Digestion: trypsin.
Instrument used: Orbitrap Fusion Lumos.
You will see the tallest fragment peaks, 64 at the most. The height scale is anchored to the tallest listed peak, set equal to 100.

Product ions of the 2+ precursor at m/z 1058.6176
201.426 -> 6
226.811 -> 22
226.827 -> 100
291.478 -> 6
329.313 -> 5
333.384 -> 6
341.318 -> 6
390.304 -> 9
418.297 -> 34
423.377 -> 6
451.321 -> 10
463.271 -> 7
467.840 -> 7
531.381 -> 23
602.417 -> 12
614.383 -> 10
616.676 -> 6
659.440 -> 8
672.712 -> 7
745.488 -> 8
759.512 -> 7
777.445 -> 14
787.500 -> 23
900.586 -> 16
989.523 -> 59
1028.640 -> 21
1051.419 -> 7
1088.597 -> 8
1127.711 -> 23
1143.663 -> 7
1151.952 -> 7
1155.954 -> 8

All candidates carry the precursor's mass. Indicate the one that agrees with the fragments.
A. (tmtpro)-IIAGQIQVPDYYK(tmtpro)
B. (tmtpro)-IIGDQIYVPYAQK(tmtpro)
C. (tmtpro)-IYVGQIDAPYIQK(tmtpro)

The peptide is (tmtpro)-IIAGQIQVPDYYK(tmtpro) (A). Count of matched b and y ions: 13 for A, 3 for B and 2 for C.

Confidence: secure
Labelled peaks: 451.32 (y1 +K(tmtpro)); 614.38 (y2 +Y); 777.45 (y3 +Y); 989.52 (y5 +PD); 1088.60 (y6 +V); 418.30 (b1 +(tmtpro)-I); 531.38 (b2 +I); 602.42 (b3 +A); 659.44 (b4 +G); 787.50 (b5 +Q); 900.59 (b6 +I); 1028.64 (b7 +Q); 1127.71 (b8 +V); 390.30 (a1)